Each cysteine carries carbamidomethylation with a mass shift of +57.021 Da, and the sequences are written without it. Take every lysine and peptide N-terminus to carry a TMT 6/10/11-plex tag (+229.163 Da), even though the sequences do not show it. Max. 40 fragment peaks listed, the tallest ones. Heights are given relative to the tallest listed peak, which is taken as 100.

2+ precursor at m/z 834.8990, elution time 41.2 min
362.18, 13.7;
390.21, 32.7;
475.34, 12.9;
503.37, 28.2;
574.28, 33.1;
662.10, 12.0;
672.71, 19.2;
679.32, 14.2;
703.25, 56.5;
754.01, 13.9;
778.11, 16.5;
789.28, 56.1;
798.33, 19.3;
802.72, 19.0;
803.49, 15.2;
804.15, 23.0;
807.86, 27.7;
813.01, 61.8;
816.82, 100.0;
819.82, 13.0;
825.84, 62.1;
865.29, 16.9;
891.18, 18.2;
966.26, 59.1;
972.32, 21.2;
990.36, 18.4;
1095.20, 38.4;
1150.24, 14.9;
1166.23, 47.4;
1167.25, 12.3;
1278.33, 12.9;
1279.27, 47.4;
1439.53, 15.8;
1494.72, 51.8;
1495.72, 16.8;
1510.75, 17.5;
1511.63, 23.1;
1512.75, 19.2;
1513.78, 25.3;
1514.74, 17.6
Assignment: CLAETSVCGATDR [secure, 99%]
Chemical formula: C63[13C]4H114N19[15N]O25S2
Calculated monoisotopic mass: 1667.7810 Da
Matched intensity: 58%
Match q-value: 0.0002
Observed mass: 1667.783 Da
Residues the ladder does not order: G9-A10, T11-D12
Assigned peaks: 362.18 = a1; 390.21 = b1; 503.37 = b2; 574.28 = b3; 662.10 = y6-NH3; 679.32 = y6; 703.25 = b4; 778.11 = y7; 804.15 = b5; 825.84 = p-H2O²⁺; 865.29 = y8; 891.18 = b6; 966.26 = y9; 972.32 = b7-H2O; 990.36 = b7; 1095.20 = y10; 1150.24 = b8; 1166.23 = y11; 1167.25 = y11+i; 1278.33 = b10; 1279.27 = y12; 1494.72 = b12; 1495.72 = b12+i

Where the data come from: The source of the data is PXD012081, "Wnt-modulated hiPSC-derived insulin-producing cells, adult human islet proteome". Species of origin: Homo sapiens. Recorded for this sample: run type: fraction series; material: hiPSC-derived pancreatic endocrine cells and adult pancreatic islets (mixed in TMT pool); extract: basic pH reversed-phase peptide fraction. Digested with trypsin. Peptides were fragmented with CID and the spectra were recorded on Orbitrap Fusion. Fragments were measured at unit resolution, so match them within 0.5 m/z.